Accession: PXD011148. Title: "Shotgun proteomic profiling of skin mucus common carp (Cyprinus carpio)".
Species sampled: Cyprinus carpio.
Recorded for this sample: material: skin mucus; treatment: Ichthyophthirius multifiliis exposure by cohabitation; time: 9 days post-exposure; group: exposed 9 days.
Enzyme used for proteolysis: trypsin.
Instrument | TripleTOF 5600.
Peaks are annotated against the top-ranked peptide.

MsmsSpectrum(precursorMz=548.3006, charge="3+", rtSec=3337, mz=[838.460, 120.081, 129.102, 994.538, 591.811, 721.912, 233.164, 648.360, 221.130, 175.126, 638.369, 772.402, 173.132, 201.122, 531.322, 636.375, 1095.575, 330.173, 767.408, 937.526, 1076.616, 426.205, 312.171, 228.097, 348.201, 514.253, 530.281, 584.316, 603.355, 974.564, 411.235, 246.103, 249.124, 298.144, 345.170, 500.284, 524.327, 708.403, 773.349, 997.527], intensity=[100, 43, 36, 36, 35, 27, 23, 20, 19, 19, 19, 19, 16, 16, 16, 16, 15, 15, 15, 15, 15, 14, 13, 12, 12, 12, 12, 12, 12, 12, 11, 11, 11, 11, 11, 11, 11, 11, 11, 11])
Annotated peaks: 312.171 = y2; 524.327 = y4; 638.369 = y5; 767.408 = y6; 838.460 = y7; 937.526 = y8; 994.538 = y9; 1095.575 = y10; 591.811 = y11^2; 648.360 = y12^2; 772.402 = y14^2; 201.122 = b2; 330.173 = b3-H2O; 173.132 = a2; 249.124 = internal-TF; 120.081 = imm(F)
Top hit: VTFLSTGVAENLVHR 99%
Mods: none
Chemical formula: C73H119N21O22
Precursor error: -2.4 ppm
Share of listed intensity explained: 53%
Bond coverage: 12 of 14
Precursor neutral mass: 1641.880 Da